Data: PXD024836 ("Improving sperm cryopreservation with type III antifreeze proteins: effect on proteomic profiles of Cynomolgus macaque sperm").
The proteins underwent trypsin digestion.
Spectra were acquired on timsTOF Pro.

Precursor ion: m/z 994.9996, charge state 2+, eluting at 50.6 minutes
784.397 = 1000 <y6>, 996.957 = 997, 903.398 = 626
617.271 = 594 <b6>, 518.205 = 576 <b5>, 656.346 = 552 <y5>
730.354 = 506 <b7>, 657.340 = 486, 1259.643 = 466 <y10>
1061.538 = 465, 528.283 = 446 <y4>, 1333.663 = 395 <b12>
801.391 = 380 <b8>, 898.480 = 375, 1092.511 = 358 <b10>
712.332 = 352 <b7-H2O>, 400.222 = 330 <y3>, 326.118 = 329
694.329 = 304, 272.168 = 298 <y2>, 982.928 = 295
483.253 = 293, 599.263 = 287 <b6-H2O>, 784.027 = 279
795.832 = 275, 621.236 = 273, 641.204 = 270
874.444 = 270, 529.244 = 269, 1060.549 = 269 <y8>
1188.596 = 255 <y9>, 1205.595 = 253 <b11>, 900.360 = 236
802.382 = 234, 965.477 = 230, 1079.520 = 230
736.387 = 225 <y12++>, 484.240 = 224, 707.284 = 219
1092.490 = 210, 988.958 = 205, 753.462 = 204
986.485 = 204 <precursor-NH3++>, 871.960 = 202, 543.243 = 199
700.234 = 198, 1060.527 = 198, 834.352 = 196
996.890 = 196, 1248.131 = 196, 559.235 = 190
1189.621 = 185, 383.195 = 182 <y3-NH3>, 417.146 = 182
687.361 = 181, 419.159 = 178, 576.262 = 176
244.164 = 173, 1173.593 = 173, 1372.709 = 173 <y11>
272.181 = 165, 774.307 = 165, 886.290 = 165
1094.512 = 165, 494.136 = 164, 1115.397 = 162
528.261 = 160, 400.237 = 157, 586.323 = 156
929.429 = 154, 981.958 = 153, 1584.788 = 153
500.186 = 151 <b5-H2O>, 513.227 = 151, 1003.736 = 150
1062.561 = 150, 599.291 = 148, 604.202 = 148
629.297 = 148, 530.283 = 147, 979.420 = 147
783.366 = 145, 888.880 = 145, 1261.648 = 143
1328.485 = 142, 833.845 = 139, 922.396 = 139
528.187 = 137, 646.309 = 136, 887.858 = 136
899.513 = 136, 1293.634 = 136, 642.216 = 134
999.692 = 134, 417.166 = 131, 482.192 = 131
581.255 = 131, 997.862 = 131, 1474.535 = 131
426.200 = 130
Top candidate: TTGEEVLAQYLQQQQPR (0.99)
Monoisotopic mass: 1987.9963 Da; Intensity explained: 34%; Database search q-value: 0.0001; Precursor neutral mass: 1987.985 Da; Termini: one end was not made by the enzyme